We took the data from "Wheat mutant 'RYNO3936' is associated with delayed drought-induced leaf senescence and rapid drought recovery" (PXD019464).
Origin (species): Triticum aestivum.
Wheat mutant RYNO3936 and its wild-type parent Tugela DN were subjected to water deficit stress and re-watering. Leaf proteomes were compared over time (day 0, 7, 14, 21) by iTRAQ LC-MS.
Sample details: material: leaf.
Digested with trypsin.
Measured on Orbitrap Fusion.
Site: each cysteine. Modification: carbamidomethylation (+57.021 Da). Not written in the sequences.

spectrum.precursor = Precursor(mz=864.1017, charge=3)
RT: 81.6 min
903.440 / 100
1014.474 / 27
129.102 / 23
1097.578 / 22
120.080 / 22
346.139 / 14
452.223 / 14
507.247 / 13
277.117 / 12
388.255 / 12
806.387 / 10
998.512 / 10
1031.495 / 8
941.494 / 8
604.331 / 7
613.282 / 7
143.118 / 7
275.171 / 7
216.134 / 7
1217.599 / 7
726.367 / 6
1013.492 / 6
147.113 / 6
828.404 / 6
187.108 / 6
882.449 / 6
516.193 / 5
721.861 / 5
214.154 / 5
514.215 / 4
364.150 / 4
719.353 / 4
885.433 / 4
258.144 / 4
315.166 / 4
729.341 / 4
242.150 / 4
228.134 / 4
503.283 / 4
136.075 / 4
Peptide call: SKPETGEVIGVFESVQPSDTDLGAK
Conf.: near certain
Runners-up: none found
Modifications: none
Precursor mass error: +0.9 ppm
Share of listed intensity explained: 94%
Marked peaks: 903.440 -> y9, 1014.474 -> y10-NH3, 129.102 -> y1-H2O, 1097.578 -> b11, 120.080 -> imm(F), 346.139 -> internal-FES-H2O, 452.223 -> y9^2, 507.247 -> y10-H2O^2, 277.117 -> internal-FE, 388.255 -> y4, 806.387 -> y8, 998.512 -> b10, 1031.495 -> y10, 941.494 -> b9, 604.331 -> y6, 613.282 -> internal-PETGEV, 275.171 -> y3, 216.134 -> b2, 1217.599 -> y12, 1013.492 -> y10-H2O, 147.113 -> y1, 828.404 -> b8, 187.108 -> internal-SV, 516.193 -> internal-PSDTD, 721.861 -> b14-H2O^2, 514.215 -> internal-PETGE, 364.150 -> internal-FES, 719.353 -> y7, 885.433 -> y9-H2O, 258.144 -> y3-NH3, 315.166 -> internal-SVQ, 729.341 -> b7, 242.150 -> internal-LGA, 228.134 -> internal-VQ, 503.283 -> y5